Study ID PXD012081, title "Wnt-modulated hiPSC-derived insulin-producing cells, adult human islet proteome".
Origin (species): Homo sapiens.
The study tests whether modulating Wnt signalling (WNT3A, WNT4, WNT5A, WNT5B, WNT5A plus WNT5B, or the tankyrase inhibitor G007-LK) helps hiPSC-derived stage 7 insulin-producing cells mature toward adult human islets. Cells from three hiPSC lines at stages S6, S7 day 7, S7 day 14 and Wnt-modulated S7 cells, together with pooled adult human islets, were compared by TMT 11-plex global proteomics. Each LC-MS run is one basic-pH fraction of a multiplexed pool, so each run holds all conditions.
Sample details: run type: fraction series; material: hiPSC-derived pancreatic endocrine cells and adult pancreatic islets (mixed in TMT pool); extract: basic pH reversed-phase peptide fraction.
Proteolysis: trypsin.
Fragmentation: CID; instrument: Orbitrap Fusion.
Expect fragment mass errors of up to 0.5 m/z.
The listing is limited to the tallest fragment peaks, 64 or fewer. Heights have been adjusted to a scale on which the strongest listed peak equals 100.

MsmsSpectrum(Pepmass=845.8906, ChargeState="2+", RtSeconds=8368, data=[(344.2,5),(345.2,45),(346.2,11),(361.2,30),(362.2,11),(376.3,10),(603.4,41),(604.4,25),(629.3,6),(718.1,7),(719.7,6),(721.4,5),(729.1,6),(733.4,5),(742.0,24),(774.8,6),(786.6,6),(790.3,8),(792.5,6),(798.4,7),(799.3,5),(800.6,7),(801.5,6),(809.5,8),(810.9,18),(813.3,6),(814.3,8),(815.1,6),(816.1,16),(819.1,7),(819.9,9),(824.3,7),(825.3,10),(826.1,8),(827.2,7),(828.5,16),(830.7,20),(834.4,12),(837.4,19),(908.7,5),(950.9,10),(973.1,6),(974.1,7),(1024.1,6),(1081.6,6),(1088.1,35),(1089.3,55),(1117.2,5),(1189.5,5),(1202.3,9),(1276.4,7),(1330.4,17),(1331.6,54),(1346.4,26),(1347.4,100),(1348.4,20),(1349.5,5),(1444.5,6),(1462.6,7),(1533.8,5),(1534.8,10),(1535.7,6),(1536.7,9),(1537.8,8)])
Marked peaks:
y2-NH3: 344.2
b1: 345.2
y2: 361.2
y4: 603.4
y5: 718.1
b7: 1088.1
b9: 1330.4
y10: 1346.4
Candidate: [TMT6plex]-N[Deamidated]ASC[Carbamidomethyl]YFDIEWR
Assignment confidence: highly likely
Competing matches: n/a
Mods: a TMT 6/10/11-plex tag on the N-terminus, deamidation on N1 and carbamidomethylation on C4
Molecular formula: C73[13C]4H108N17[15N]O23S
Calculated mass: 1689.7660 Da
Precursor mass error: +0.4 ppm
Bonds covered: 4 of 10
From protein: Fascin (FSCN1, Q16658)
Position in protein: 331-341
Organism: Homo sapiens
Precursor neutral mass: 1689.767 Da
Residues whose order the peaks leave open: A2-F6, I8-E9, W10-R11